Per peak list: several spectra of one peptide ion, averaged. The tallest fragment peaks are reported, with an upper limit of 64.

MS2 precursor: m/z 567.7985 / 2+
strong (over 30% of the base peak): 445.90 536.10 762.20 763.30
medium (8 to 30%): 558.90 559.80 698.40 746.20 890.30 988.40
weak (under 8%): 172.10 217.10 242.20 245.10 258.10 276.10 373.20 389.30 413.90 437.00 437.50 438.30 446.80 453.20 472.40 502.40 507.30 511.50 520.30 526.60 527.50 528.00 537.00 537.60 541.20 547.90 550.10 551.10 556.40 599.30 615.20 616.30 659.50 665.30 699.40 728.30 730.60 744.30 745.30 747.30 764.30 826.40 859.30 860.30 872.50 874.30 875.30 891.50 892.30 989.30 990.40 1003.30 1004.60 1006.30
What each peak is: 536.10 [y4], 762.20 [y6], 890.30 [y7], 445.90 [y7++], 245.10 [b2], 373.20 [b3], 599.30 [b5], 746.20 [b6], 859.30 [b7], 988.40 [b8], 744.30 [y6-H2O], 217.10 [a2], 558.90 [precursor-H2O++], 537.00 [y4 13C], 747.30 [b6 13C], 763.30 [y6 13C], 860.30 [b7 13C], 989.30 [b8 13C]
Leading candidate: MLKPEM[Oxidation]IEK (prob. 0.99)
Modified residues: oxidation on M6
Calculated mass: 1133.5825 Da
From protein: Bacterial non-heme ferritin (ftnA, P0A998)
Position in protein: 1-9
Residues whose order the peaks leave open: M1-L2, P4-E5

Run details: The biological material was derived from Escherichia coli. Spectra were acquired by CID fragmentation. Expect fragment mass errors of up to 0.5 m/z.